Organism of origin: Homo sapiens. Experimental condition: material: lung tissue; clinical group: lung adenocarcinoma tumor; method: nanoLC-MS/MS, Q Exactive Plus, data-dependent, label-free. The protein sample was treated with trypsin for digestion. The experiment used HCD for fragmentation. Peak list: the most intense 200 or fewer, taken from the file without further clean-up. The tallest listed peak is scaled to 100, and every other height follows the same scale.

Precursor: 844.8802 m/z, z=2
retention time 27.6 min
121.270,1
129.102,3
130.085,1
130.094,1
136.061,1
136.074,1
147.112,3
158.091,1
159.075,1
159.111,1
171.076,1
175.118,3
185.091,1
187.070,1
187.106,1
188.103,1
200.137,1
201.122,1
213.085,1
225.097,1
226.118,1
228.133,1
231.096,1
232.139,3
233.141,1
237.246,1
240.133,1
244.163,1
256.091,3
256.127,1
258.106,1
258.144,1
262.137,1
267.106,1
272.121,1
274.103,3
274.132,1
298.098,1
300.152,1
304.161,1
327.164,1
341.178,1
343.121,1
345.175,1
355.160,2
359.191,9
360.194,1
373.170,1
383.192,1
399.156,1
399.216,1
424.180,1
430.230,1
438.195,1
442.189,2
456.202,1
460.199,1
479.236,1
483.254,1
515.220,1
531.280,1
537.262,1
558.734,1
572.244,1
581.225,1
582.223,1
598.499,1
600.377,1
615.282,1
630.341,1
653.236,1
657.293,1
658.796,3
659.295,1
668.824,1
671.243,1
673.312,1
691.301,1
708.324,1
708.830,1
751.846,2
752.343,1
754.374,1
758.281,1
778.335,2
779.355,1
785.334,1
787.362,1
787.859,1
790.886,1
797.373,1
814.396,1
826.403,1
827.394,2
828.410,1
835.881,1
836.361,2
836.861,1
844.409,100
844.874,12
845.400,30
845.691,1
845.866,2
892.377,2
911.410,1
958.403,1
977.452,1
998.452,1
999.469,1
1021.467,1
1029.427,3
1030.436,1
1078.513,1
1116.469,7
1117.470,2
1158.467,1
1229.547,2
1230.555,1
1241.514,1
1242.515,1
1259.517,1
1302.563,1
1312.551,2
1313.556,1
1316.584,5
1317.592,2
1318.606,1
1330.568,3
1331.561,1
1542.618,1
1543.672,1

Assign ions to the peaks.
m/z 147.112: y1
m/z 262.137: y2
m/z 359.191: y3
m/z 430.230: y4
m/z 531.280: y5
m/z 691.301: y6
m/z 778.335: y7
m/z 892.377: y8
m/z 1029.427: y9
m/z 515.220: y9 2+
m/z 1116.469: y10
m/z 558.734: y10 2+
m/z 1229.547: y11
m/z 615.282: y11 2+
m/z 1316.584: y12
m/z 658.796: y12 2+
m/z 708.324: y13 2+
m/z 751.846: y14 2+
m/z 787.362: y15 2+
m/z 187.070: b2
m/z 274.103: b3
m/z 373.170: b4
m/z 460.199: b5
m/z 797.373: b8
m/z 911.410: b9
m/z 998.452: b10
m/z 1158.467: b11
m/z 1259.517: b12
m/z 1330.568: b13
m/z 1542.618: b15
m/z 129.102: y1-H2O
m/z 130.085: y1-NH3
m/z 341.178: y3-H2O
m/z 256.091: b3-H2O
m/z 355.160: b4-H2O
m/z 442.189: b5-H2O
m/z 779.355: b8-H2O
m/z 1241.514: b12-H2O
m/z 1312.551: b13-H2O
m/z 159.075: a2
m/z 345.175: a4
m/z 1302.563: a13
m/z 835.881: parent-H2O 2+
m/z 836.361: parent-NH3 2+
m/z 844.874: parent 2+
m/z 159.111: SV-CO internal
m/z 185.091: PD-CO internal
m/z 187.106: SV internal
m/z 201.122: SI internal
m/z 213.085: PD internal
m/z 225.097: SH internal
m/z 240.133: ASV-H2O internal
m/z 258.144: ASV internal
m/z 360.194: y3 isotope
m/z 659.295: y12 2+ isotope
m/z 708.830: y13 2+ isotope
m/z 752.343: y14 2+ isotope
m/z 787.859: y15 2+ isotope
m/z 836.861: parent-NH3 2+ isotope
m/z 1030.436: y9 isotope
m/z 1117.470: y10 isotope
m/z 1230.555: y11 isotope
m/z 1242.515: b12-H2O isotope
m/z 1313.556: b13-H2O isotope
m/z 1317.592: y12 isotope
m/z 1318.606: y12 2nd isotope
m/z 1331.561: b13 isotope

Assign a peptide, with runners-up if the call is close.
N[Deamidated]ASVSISHNSC[Carbamidomethyl]TAPDK
Probability: 99%
Runners-up: none found

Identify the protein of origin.
Receptor-type tyrosine-protein phosphatase C (PTPRC, P08575), residues 278 to 293.